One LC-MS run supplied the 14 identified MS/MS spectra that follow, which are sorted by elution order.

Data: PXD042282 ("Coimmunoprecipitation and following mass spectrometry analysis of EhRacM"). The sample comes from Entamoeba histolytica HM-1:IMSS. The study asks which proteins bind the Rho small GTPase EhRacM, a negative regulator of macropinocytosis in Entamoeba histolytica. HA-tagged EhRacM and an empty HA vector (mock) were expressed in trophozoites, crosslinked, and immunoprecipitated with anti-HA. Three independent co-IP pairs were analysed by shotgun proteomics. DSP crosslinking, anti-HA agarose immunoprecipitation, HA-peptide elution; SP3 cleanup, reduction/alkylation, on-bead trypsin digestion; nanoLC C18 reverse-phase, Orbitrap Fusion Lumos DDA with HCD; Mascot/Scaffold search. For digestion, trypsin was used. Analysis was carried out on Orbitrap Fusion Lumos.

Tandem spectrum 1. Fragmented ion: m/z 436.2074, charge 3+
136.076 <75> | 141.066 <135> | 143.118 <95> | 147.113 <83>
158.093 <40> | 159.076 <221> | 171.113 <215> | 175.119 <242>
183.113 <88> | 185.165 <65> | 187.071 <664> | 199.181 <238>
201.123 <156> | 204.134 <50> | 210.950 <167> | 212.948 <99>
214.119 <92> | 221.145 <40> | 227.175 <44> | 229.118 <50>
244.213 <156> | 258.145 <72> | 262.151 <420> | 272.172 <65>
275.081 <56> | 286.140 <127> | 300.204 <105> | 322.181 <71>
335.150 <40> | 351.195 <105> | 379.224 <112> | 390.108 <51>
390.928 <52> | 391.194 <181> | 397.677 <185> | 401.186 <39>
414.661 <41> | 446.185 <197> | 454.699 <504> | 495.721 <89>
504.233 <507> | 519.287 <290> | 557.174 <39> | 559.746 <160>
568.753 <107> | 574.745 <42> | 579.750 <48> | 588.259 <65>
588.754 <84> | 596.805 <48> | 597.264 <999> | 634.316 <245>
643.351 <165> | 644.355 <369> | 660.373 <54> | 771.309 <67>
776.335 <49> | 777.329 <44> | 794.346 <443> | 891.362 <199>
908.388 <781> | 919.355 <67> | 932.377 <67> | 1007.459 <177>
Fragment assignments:
  175.119 y1
  262.151 y2
  391.194 y3
  519.287 y4
  634.316 y5
  794.346 y6
  397.677 y6++
  908.388 y7
  454.699 y7++
  1007.459 y8
  504.233 y8++
  568.753 y9++
  597.264 y10++
  171.113 b2
  158.093 y1-NH3
  776.335 y6-H2O
  891.362 y7-NH3
  446.185 y7-NH3++
  495.721 y8-NH3++
  559.746 y9-H2O++
  588.259 y10-H2O++
  588.754 y10-NH3++
  143.118 a2
  159.076 int. GE-CO
  187.071 int. GE
  201.123 int. EV-CO
  214.119 int. VN
  229.118 int. EV
  258.145 int. KE
  275.081 int. NC(cam)
  286.140 int. GEV
  390.108 int. NC(cam)D
Hits:
1) IGEVNC(cam)DKESR 0.99
Modified residues: carbamidomethylation on C6
Calculated mass: 1305.5983 Da
Precursor neutral mass: 1305.600 Da
Residues whose order the peaks leave open: none

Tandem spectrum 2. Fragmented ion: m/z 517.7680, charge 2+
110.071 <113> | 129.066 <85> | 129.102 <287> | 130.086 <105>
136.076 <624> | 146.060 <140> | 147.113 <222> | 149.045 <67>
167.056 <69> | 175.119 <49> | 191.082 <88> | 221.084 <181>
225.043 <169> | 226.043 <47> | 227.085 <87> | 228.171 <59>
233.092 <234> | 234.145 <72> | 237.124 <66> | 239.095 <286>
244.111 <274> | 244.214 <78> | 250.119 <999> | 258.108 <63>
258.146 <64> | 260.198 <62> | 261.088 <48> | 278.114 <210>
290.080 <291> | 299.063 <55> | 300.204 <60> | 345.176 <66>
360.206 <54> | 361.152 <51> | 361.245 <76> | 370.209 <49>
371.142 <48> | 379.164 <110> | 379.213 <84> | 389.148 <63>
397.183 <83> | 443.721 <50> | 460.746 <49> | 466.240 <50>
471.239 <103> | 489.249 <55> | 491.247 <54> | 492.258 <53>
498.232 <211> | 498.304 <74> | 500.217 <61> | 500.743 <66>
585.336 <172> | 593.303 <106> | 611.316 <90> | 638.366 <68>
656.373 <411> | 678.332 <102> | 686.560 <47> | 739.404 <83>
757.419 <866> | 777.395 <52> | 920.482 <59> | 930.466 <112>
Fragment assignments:
  147.113 y1
  260.198 y2
  361.245 y3
  498.304 y4
  585.336 y5
  656.373 y6
  757.419 y7
  379.213 y7++
  920.482 y8
  460.746 y8++
  278.114 b2
  379.164 b3
  129.102 y1-H2O
  130.086 y1-NH3
  638.366 y6-H2O
  739.404 y7-H2O
  370.209 y7-H2O++
  261.088 b2-NH3
  361.152 b3-H2O
  250.119 a2
  397.183 int. TASH
  110.071 Imm-H
  136.076 Imm-Y
Hits:
1) NYTASHTLK 0.99
Modified residues: none
Calculated mass: 1033.5193 Da
From protein: Phosphoribulokinase /uridine kinase family protein (EHI_004610, C4LYS1)
Precursor neutral mass: 1033.521 Da
Residues whose order the peaks leave open: none

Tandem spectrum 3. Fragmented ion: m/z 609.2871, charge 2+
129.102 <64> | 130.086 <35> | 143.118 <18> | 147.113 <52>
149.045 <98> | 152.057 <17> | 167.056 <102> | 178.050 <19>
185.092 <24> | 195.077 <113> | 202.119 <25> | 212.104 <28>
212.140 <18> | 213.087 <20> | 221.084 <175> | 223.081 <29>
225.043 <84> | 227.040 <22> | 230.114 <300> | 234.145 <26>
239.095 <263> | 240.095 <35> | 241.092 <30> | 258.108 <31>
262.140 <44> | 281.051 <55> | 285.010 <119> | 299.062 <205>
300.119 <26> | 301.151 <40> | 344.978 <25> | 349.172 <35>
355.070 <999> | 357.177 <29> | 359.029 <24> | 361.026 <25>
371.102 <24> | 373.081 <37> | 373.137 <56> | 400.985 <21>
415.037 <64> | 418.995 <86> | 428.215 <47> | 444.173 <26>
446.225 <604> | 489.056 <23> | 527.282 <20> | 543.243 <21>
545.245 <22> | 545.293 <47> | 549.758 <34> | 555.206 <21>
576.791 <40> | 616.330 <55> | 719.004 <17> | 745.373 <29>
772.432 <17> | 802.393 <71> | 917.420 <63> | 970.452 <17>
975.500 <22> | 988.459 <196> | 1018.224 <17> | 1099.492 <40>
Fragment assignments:
  147.113 y1
  262.140 y2
  349.172 y3
  446.225 y4
  545.293 y5
  616.330 y6
  745.373 y7
  802.393 y8
  917.420 y9
  988.459 y10
  230.114 b2
  301.151 b3
  129.102 y1-H2O
  130.086 y1-NH3
  428.215 y4-H2O
  527.282 y5-H2O
  970.452 y10-H2O
  1099.492 y11-NH3
  549.758 y11-H2O++
  212.104 b2-H2O
  213.087 b2-NH3
  202.119 a2
  258.108 int. GEA
  300.119 int. PSD
  357.177 int. GEAV
  373.137 int. ADGE
Hits:
1) TQADGEAVPSDK 0.99
Modified residues: none
Calculated mass: 1216.5572 Da
From protein: Uncharacterized protein (EHI_083620, C4M946)
Precursor neutral mass: 1216.560 Da
Residues whose order the peaks leave open: T1-Q2

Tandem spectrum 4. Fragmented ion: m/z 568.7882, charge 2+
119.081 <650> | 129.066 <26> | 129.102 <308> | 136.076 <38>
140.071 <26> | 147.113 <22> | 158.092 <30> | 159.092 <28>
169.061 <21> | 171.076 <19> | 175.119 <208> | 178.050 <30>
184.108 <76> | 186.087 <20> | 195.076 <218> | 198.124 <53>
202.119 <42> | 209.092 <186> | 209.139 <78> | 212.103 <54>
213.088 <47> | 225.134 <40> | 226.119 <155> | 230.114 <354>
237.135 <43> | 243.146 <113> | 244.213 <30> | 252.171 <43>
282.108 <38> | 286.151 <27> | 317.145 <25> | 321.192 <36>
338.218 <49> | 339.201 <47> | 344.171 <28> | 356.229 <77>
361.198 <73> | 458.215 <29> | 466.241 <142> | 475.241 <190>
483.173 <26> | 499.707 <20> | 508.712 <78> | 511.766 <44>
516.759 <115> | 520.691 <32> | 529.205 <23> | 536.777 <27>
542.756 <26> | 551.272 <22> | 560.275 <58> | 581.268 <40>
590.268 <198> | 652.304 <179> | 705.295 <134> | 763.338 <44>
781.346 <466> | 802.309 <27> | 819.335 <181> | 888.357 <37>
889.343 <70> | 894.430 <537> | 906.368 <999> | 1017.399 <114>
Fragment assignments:
  175.119 y1
  466.241 y3
  581.268 y4
  652.304 y5
  781.346 y6
  894.430 y7
  511.766 y8++
  243.146 b2
  356.229 b3
  158.092 y1-NH3
  286.151 y2-NH3
  763.338 y6-H2O
  225.134 b2-H2O
  226.119 b2-NH3
  338.218 b3-H2O
  339.201 b3-NH3
  560.275 precursor-NH3++
  136.076 Imm-Y
Hits:
1) NKLEADYQR 0.99
Modified residues: none
Calculated mass: 1135.5622 Da
From protein: Vacuolar ATP synthase subunit E, putative (EHI_182550, C4LV36)
Precursor neutral mass: 1135.562 Da
Residues whose order the peaks leave open: Y7-Q8
Further peaks fit a co-eluting peptide: TQSNDDNWR (2+, m/z 568.24): b2 230.114, b3 317.145, y2 361.198, y3 475.241, y4 590.268, y5 705.295, y6 819.335, y7 906.368

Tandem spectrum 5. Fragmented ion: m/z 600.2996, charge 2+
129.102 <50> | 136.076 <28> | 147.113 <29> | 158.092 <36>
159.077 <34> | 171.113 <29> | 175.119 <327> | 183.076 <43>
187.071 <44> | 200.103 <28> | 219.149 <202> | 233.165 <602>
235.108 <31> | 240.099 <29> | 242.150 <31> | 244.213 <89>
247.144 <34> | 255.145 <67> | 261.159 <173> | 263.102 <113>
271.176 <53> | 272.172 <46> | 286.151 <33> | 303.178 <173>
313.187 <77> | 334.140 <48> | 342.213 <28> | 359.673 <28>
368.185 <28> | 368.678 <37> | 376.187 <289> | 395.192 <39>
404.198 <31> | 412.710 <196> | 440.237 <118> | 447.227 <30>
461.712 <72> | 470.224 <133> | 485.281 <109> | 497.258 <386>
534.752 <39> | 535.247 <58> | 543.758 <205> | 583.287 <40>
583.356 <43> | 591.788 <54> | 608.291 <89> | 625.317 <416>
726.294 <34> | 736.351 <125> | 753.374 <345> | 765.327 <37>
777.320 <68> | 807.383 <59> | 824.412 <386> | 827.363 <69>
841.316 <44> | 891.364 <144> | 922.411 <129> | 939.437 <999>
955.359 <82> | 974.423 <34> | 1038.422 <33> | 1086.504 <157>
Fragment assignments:
  175.119 y1
  303.178 y2
  440.237 y3
  497.258 y4
  625.317 y5
  753.374 y6
  824.412 y7
  412.710 y7++
  939.437 y8
  470.224 y8++
  1086.504 y9
  543.758 y9++
  261.159 b2
  376.187 b3
  447.227 b4
  158.092 y1-NH3
  286.151 y2-NH3
  608.291 y5-NH3
  736.351 y6-NH3
  368.678 y6-NH3++
  807.383 y7-NH3
  404.198 y7-NH3++
  922.411 y8-NH3
  461.712 y8-NH3++
  534.752 y9-H2O++
  535.247 y9-NH3++
  233.165 a2
  591.788 precursor-NH3++
  159.077 int. DA-CO
  187.071 int. DA
  200.103 int. AQ
  235.108 int. FD-CO
  263.102 int. FD
  334.140 int. FDA
Hits:
1) LFDAQQGHQR 0.99
Modified residues: none
Calculated mass: 1198.5843 Da
From protein: Thioredoxin, putative (EHI_021560, C4M067)
Precursor neutral mass: 1198.585 Da
Residues whose order the peaks leave open: none

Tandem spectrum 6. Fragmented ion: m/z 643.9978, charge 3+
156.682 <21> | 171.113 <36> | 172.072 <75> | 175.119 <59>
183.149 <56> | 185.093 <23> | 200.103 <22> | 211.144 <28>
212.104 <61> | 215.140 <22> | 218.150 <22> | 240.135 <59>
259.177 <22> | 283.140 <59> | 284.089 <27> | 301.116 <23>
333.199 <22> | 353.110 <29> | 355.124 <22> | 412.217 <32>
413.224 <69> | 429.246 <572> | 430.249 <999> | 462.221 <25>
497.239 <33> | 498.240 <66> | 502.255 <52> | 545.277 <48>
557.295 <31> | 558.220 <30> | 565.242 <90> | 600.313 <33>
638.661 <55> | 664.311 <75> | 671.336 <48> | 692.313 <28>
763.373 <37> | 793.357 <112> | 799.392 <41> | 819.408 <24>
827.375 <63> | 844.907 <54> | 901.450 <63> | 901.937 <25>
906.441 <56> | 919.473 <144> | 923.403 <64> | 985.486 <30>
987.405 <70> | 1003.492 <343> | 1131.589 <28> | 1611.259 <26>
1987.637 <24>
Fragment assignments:
  462.221 y4
  692.313 y6
  793.357 y7
  906.441 y8
  1003.492 y9
  502.255 y9++
  1131.589 y10
  844.907 y15++
  901.450 y16++
  557.295 b5
  671.336 b6
  799.392 b7
  985.486 y9-H2O
  819.408 b15-NH3++
Hits:
1) KLADENQKPITTEEGEK 0.99
Modified residues: none
Calculated mass: 1928.9691 Da
Precursor neutral mass: 1928.972 Da
Residues whose order the peaks leave open: A3-E5, T12-E13, E14-K17

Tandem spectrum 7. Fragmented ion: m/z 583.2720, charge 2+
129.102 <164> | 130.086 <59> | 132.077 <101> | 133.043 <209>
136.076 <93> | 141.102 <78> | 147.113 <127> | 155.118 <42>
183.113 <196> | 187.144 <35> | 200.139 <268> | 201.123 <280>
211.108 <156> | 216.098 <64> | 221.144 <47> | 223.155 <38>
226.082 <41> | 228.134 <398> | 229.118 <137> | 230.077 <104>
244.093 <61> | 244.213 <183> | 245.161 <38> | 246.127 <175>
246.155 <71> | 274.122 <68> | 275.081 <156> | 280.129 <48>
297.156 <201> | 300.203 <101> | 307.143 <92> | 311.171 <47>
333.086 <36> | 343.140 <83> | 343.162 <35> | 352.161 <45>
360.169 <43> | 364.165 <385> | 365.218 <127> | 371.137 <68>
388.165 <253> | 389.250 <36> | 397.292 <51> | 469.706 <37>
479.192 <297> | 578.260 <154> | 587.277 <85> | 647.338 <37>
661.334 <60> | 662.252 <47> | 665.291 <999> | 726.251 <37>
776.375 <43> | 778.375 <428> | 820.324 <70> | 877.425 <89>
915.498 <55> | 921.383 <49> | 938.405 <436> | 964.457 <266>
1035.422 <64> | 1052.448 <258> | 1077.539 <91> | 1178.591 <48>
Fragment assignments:
  147.113 y1
  307.143 y2
  364.165 y3
  479.192 y4
  578.260 y5
  665.291 y6
  778.375 y7
  938.405 y8
  469.706 y8++
  1052.448 y9
  228.134 b2
  388.165 b3
  129.102 y1-H2O
  130.086 y1-NH3
  921.383 y8-NH3
  1035.422 y9-NH3
  211.108 b2-NH3
  371.137 b3-NH3
  200.139 a2
  360.169 a3
  183.113 int. IS-H2O
  201.123 int. IS
  246.127 int. C(cam)I-CO
  274.122 int. C(cam)I
  275.081 int. NC(cam)
  333.086 int. DGC(cam)
  133.043 Imm-C(cam)
Hits:
1) INC(cam)ISVDGC(cam)K 0.99
Modified residues: carbamidomethylation on C3 and carbamidomethylation on C9
Calculated mass: 1164.5267 Da
Precursor neutral mass: 1164.529 Da
Residues whose order the peaks leave open: none
Further peaks fit a co-eluting peptide: VENINTLSTEEENKK (3+, m/z 583.30): b2 229.118, b3 343.162, y3 389.250, y5 647.338, y6 776.375, y7 877.425, y8 964.457, y9 1077.539, y10 1178.591

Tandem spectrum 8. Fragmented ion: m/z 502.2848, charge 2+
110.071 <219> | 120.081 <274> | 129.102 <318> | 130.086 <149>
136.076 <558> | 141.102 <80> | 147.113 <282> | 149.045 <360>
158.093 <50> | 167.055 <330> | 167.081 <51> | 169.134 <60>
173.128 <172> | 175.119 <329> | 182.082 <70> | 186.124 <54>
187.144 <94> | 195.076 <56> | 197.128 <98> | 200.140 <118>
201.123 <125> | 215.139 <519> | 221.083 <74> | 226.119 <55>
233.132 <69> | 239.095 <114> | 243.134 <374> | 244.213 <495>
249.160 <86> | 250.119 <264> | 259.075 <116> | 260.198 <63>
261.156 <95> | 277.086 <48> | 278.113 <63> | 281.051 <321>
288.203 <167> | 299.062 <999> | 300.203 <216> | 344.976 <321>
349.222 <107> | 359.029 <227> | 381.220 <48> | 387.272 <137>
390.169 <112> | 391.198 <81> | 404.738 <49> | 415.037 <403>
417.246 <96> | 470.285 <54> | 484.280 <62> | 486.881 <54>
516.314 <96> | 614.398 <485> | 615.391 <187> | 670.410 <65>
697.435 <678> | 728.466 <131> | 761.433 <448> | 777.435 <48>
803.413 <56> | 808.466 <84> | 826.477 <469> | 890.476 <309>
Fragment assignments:
  175.119 y1
  288.203 y2
  387.272 y3
  614.398 y5
  761.433 y6
  381.220 y6++
  890.476 y7
  243.134 b2
  390.169 b3
  158.093 y1-NH3
  697.435 y6-CH4SO
  349.222 y6-CH4SO++
  826.477 y7-CH4SO
  215.139 a2
  470.285 precursor-CH4SO++
Hits:
1) IEM(ox)INVIR 0.99
Modified residues: oxidation on M3
Calculated mass: 1002.5532 Da
From protein: WD domain containing protein (EHI_168370, C4M4P7)
Precursor neutral mass: 1002.555 Da
Residues whose order the peaks leave open: I4-N5

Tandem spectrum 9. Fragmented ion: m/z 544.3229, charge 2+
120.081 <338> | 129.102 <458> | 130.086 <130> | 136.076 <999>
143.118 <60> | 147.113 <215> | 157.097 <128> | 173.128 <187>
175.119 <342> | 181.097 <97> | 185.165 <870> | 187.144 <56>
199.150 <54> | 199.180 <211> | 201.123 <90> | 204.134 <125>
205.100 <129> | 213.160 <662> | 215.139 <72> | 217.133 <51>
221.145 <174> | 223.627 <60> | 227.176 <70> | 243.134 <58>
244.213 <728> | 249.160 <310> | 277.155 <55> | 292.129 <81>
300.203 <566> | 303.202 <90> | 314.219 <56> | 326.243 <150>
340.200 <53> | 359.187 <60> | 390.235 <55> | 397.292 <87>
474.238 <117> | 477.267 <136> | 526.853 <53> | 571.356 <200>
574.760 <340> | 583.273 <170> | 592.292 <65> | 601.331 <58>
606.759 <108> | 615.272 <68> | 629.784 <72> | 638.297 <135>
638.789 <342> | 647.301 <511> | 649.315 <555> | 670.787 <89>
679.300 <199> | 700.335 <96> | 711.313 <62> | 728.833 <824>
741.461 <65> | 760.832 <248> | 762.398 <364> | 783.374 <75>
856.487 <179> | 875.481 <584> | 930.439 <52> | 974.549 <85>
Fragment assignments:
  147.113 y1
  204.134 y2
  303.202 y3
  390.235 y4
  477.267 y5
  592.292 y6
  649.315 y7
  762.398 y8
  875.481 y9
  974.549 y10
  213.160 b2
  326.243 b3
  129.102 y1-H2O
  130.086 y1-NH3
  185.165 a2
Hits:
1) IVLLGDSSVGK 0.95
Modified residues: none
Calculated mass: 1086.6285 Da
Precursor neutral mass: 1086.631 Da
Residues whose order the peaks leave open: none

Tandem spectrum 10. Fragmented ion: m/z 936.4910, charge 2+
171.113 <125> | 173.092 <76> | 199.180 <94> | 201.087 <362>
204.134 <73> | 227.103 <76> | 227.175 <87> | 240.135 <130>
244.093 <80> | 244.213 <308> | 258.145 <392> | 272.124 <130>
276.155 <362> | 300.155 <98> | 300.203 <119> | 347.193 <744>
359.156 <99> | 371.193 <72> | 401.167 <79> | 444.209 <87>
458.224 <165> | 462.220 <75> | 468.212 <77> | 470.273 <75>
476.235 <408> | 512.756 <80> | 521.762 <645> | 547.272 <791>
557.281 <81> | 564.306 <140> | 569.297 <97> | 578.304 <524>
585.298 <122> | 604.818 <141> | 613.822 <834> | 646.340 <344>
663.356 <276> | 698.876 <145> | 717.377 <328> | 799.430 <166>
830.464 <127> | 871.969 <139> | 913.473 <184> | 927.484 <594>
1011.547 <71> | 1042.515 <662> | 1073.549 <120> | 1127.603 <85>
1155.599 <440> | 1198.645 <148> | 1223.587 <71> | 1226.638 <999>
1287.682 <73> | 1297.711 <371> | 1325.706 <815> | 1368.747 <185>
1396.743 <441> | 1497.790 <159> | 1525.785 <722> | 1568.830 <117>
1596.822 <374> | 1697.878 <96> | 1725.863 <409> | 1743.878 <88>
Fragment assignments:
  276.155 y2
  347.193 y3
  476.235 y4
  547.272 y5
  646.340 y6
  717.377 y7
  830.464 y8
  1073.549 y10
  1287.682 y12
  871.969 y16++
  201.087 b2
  470.273 b4
  585.298 b5
  799.430 b7
  913.473 b8
  1042.515 b9
  521.762 b9++
  1155.599 b10
  578.304 b10++
  1226.638 b11
  613.822 b11++
  1325.706 b12
  663.356 b12++
  1396.743 b13
  698.876 b13++
  1525.785 b14
  1596.822 b15
  1725.863 b16
  258.145 y2-H2O
  458.224 y4-H2O
  512.756 b9-H2O++
  569.297 b10-H2O++
  604.818 b11-H2O++
  173.092 a2
  1127.603 a10
  1198.645 a11
  1297.711 a12
  1368.747 a13
  1497.790 a14
  1568.830 a15
  1697.878 a16
  927.484 precursor-H2O++
  171.113 int. AV
  244.093 int. NE
  272.124 int. AEA
  300.155 int. VAE
  371.193 int. AVAE
  401.167 int. AEAE
  444.209 int. DTIN
Hits:
1) EAIRDTINELAVAEAEK 0.99
Modified residues: none
Calculated mass: 1870.9636 Da
From protein: Cdc48-like protein, putative (EHI_176970, C4LY22)
Precursor neutral mass: 1870.967 Da
Residues whose order the peaks leave open: I3-R4, T6-I7

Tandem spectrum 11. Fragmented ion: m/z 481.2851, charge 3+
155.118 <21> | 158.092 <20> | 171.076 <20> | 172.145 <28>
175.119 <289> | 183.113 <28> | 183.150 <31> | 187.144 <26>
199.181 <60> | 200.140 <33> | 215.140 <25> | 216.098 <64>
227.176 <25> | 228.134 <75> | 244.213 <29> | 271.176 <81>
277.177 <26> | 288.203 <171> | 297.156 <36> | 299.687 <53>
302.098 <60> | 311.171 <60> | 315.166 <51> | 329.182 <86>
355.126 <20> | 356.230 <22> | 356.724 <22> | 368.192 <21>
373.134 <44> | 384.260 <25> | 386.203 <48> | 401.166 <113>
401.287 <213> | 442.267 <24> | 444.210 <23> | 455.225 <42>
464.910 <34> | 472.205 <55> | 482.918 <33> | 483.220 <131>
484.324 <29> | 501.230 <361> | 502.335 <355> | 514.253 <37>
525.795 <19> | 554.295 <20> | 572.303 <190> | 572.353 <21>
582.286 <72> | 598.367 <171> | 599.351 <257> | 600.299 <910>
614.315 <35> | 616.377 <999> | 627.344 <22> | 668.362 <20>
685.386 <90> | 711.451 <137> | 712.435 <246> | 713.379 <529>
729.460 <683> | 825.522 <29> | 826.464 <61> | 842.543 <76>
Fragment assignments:
  175.119 y1
  288.203 y2
  401.287 y3
  502.335 y4
  616.377 y5
  729.460 y6
  842.543 y7
  200.140 b2
  315.166 b3
  386.203 b4
  501.230 b5
  600.299 b6
  713.379 b7
  826.464 b8
  158.092 y1-NH3
  271.176 y2-NH3
  384.260 y3-NH3
  484.324 y4-H2O
  598.367 y5-H2O
  599.351 y5-NH3
  299.687 y5-H2O++
  711.451 y6-H2O
  712.435 y6-NH3
  356.230 y6-H2O++
  356.724 y6-NH3++
  825.522 y7-NH3
  183.113 b2-NH3
  297.156 b3-H2O
  368.192 b4-H2O
  483.220 b5-H2O
  582.286 b6-H2O
  172.145 a2
  572.303 a6
  685.386 a7
  187.144 int. TL-CO
  199.181 int. IL-CO
  215.140 int. TL
  216.098 int. NT
  227.176 int. IL
  228.134 int. LN
  302.098 int. DAD
  311.171 int. LNT-H2O
  329.182 int. LNT
  373.134 int. ADAD
  401.166 int. DADV
  442.267 int. ILNT
Hits:
1) KADADVILNTLIR 0.99
Modified residues: none
Calculated mass: 1440.8300 Da
From protein: Protein transport protein Sec24, putative (EHI_048310, A0A8U0WPL7)
Precursor neutral mass: 1440.833 Da
Residues whose order the peaks leave open: K1-A2

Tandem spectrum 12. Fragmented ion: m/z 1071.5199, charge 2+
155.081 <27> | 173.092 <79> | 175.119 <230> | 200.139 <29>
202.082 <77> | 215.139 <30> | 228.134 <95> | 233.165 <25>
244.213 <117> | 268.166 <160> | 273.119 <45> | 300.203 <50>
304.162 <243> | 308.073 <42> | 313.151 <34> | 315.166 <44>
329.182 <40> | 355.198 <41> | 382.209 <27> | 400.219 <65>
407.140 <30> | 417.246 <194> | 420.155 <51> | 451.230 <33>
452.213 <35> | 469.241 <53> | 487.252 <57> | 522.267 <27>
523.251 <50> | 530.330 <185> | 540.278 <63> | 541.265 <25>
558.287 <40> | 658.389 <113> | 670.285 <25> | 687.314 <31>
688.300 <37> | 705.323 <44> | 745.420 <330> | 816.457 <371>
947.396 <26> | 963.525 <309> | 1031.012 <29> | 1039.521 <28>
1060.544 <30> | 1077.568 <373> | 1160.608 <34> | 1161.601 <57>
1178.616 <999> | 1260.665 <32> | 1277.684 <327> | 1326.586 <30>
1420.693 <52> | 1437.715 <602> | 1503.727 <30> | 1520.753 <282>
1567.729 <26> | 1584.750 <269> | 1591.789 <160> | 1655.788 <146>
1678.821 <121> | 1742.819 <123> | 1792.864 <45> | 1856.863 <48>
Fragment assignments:
  175.119 y1
  304.162 y2
  417.246 y3
  530.330 y4
  658.389 y5
  745.420 y6
  816.457 y7
  963.525 y8
  1077.568 y9
  1178.616 y10
  1277.684 y11
  1437.715 y12
  1584.750 y13
  1655.788 y14
  1742.819 y15
  1856.863 y16
  173.092 b2
  400.219 b4
  487.252 b5
  558.287 b6
  705.323 b7
  1326.586 b12
  1060.544 y9-NH3
  1160.608 y10-H2O
  1260.665 y11-NH3
  1420.693 y12-NH3
  1520.753 y13-CH4SO
  1567.729 y13-NH3
  1591.789 y14-CH4SO
  1678.821 y15-CH4SO
  1792.864 y16-CH4SO
  155.081 b2-H2O
  268.166 b3-H2O
  382.209 b4-H2O
  469.241 b5-H2O
  540.278 b6-H2O
  541.265 b6-NH3
  687.314 b7-H2O
  688.300 b7-NH3
  947.396 b9-NH3
  1039.521 precursor-CH4SO++
  200.139 int. LN-CO
  202.082 int. NS
  215.139 int. TL
  228.134 int. LN
  273.119 int. NSA
  308.073 int. M(ox)C(cam)
  315.166 int. LNS
  329.182 int. TLN
  407.140 int. M(ox)C(cam)V
  420.155 int. NSAM(ox)
Hits:
1) ATLNSAM(ox)C(cam)VTNFASQLIER 0.99
Modified residues: oxidation on M7 and carbamidomethylation on C8
Calculated mass: 2141.0245 Da
From protein: Actin-related protein 2/3 complex subunit 4 (EHI_030820, C4LSV0)
Precursor neutral mass: 2141.025 Da
Residues whose order the peaks leave open: A1-T2

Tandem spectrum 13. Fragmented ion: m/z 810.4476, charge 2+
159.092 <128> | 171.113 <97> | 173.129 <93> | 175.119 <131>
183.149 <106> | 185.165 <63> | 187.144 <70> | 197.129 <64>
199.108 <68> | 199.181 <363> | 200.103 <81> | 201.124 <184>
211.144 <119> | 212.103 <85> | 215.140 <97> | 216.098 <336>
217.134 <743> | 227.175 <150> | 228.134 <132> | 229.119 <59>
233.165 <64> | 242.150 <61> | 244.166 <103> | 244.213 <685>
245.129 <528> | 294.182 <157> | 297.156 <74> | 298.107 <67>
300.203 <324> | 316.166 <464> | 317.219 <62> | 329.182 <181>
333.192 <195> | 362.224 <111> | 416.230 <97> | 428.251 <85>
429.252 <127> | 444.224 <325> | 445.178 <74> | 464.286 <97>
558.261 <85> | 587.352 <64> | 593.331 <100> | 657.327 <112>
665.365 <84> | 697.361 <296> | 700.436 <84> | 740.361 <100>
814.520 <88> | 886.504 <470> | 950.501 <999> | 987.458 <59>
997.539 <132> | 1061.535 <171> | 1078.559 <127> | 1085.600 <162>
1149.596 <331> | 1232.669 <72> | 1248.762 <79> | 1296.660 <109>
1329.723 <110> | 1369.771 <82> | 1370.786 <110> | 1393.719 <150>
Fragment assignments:
  294.182 y2
  464.286 y4
  593.331 y5
  740.361 y6
  950.501 y8
  1078.559 y9
  1149.596 y10
  1296.660 y11
  1393.719 y12
  697.361 y12++
  227.175 b2
  886.504 y8-CH4SO
  1061.535 y9-NH3
  1085.600 y10-CH4SO
  1232.669 y11-CH4SO
  1329.723 y12-CH4SO
  665.365 y12-CH4SO++
  199.181 a2
  297.156 int. AQP
  316.166 int. PFA
  429.252 int. LPFA
  444.224 int. PFAQ
  657.327 int. PLM(ox)EGI
Hits:
1) LLPFAQPLM(ox)EGIFK 0.99
Modified residues: oxidation on M9
Calculated mass: 1618.8793 Da
From protein: HEAT repeat domain containing protein (EHI_151640, C4LSK5)
Precursor neutral mass: 1618.881 Da
Residues whose order the peaks leave open: P7-L8, G11-I12, F13-K14

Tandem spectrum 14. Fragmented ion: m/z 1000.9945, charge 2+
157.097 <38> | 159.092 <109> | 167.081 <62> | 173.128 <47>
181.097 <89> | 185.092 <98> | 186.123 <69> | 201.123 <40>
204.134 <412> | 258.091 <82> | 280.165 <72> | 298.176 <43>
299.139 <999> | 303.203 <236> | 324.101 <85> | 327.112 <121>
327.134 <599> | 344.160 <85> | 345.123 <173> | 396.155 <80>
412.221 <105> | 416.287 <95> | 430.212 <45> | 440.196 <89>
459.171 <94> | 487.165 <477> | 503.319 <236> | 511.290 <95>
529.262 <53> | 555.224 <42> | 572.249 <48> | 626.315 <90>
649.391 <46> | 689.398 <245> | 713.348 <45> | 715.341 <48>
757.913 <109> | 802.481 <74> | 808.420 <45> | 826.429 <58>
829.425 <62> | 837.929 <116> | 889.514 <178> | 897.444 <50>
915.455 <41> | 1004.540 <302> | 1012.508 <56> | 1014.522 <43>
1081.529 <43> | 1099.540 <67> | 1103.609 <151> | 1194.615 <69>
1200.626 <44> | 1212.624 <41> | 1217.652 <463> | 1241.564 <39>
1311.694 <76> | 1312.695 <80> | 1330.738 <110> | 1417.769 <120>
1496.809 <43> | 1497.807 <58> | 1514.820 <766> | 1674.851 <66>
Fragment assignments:
  204.134 y2
  303.203 y3
  416.287 y4
  503.319 y5
  689.398 y6
  802.481 y7
  889.514 y8
  1004.540 y9
  1103.609 y10
  1217.652 y11
  1330.738 y12
  1417.769 y13
  1514.820 y14
  757.913 y14++
  1674.851 y15
  837.929 y15++
  327.134 b2
  487.165 b3
  186.123 y2-H2O
  1200.626 y11-NH3
  1496.809 y14-H2O
  1497.807 y14-NH3
  299.139 a2
  459.171 a3
  157.097 int. VG
  167.081 int. PS-H2O
  173.128 int. SI-CO
  185.092 int. PS
  201.123 int. SI
  258.091 int. C(cam)P
  280.165 int. PSI-H2O
  298.176 int. PSI
  324.101 int. YC(cam)
  327.112 int. C(cam)PS-H2O
  345.123 int. C(cam)PS
  412.221 int. PSIN
  511.290 int. PSINV
  626.315 int. PSINVD
  159.092 Imm-W
Hits:
1) YYC(cam)PSINVDSLWSLVGK 0.99
Modified residues: carbamidomethylation on C3
Calculated mass: 1999.9713 Da
Precursor neutral mass: 1999.974 Da
Residues whose order the peaks leave open: G16-K17